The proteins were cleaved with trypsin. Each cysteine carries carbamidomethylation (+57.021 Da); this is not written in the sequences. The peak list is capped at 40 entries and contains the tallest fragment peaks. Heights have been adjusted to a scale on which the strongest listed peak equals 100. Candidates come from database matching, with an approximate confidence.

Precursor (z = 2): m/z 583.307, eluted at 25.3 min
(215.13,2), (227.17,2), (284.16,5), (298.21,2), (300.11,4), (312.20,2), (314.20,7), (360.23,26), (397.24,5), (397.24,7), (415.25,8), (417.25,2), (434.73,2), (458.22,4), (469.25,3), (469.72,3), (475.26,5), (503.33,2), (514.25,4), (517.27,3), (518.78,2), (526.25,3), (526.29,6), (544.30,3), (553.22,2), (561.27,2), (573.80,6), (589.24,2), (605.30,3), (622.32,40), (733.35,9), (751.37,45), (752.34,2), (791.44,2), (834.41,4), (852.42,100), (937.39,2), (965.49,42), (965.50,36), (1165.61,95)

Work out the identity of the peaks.
314.20 b3, 360.23 y3, 397.24 b4-H2O, 415.25 b4, 475.26 y4, 526.29 b5-H2O, 544.30 b5, 605.30 y5-NH3, 622.32 y5, 751.37 y6, 834.41 y7-H2O, 852.42 y7, 965.50 y8, 1165.61 precursor

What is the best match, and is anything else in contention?
- SIITEFDGKR - almost certain

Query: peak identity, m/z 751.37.
That peak, m/z 751.37, is y6: the last 6 residues (EFDGKR), charge 1+.

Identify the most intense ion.
Ion y7 is the peak at m/z 852.42: the last 7 residues (TEFDGKR), charge 1+.